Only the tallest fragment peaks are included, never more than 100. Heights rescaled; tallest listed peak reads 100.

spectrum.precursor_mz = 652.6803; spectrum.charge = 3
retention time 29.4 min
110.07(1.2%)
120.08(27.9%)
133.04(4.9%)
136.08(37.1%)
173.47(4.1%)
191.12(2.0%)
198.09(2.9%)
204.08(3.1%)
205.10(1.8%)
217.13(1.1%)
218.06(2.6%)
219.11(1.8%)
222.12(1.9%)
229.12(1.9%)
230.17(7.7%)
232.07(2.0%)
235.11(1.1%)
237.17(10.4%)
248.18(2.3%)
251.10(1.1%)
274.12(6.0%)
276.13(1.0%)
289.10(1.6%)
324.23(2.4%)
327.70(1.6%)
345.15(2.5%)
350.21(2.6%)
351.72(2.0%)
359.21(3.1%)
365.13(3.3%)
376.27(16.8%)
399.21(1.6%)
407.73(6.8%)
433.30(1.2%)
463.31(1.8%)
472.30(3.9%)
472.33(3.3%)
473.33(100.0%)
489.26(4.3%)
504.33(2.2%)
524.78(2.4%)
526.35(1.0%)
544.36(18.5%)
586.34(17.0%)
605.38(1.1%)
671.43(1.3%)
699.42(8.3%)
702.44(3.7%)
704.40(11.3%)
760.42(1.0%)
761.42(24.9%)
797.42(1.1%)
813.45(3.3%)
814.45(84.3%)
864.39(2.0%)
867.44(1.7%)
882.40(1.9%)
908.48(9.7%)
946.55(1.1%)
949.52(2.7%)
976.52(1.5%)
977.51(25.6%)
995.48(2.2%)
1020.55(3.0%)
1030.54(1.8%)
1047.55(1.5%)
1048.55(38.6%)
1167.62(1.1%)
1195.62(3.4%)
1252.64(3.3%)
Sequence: [TMT6plex]-ELNLDYAFGC[Carbamidomethyl]APK[TMT6plex] 0.99
Mods: a TMT 6/10/11-plex tag on the N-terminus, carbamidomethylation on C10 and a TMT 6/10/11-plex tag on K13
Chemical formula: C83[13C]8H140N18[15N]2O25S
Intensity explained: 87%
Bond coverage: 12 of 12
From protein: Ser/thr protein phosphatase family-like protein (CTHT_0008110, G0RZY9)
Measured neutral mass: 1955.019 Da
Residues whose order the peaks leave open: none
Fragment ions:
120.08	F immonium
133.04	C(cam) immonium
136.08	Y immonium
191.12	internal-AF-CO
204.08	internal-C[Carbamidomethyl]A-CO
205.10	internal-FG
218.06	internal-GC[Carbamidomethyl]
219.11	internal-AF
229.12	internal-LD
230.17	cleaved tag
232.07	internal-C[Carbamidomethyl]A
235.11	internal-YA
237.17	y2 2+
276.13	internal-AFG
289.10	internal-GC[Carbamidomethyl]A
359.21	b1
365.13	internal-FGC[Carbamidomethyl]
376.27	y1
472.30	b2
473.33	y2
526.35	y3-H2O
544.36	y3
586.34	b3
671.43	a4
699.42	b4
704.40	y4
761.42	y5
797.42	b5-NH3
814.45	b5
908.48	y6
949.52	a6
977.51	b6
1020.55	a7
1030.54	b7-H2O
1048.55	b7
1167.62	a8
1195.62	b8
1252.64	b9

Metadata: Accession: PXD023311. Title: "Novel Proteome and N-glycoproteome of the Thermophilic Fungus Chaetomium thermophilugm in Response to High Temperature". Source species: Thermochaetoides thermophila. Recorded for this sample: strain: CGMCC 3.17990; material: mycelium; medium: CCM medium; time: 3 days growth; temperature: 30, 50 and 55 °C mixed in one TMT set; fraction: 6. Proteins were subjected to digestion with trypsin. Spectra were acquired by HCD fragmentation; the instrument was Q Exactive Plus.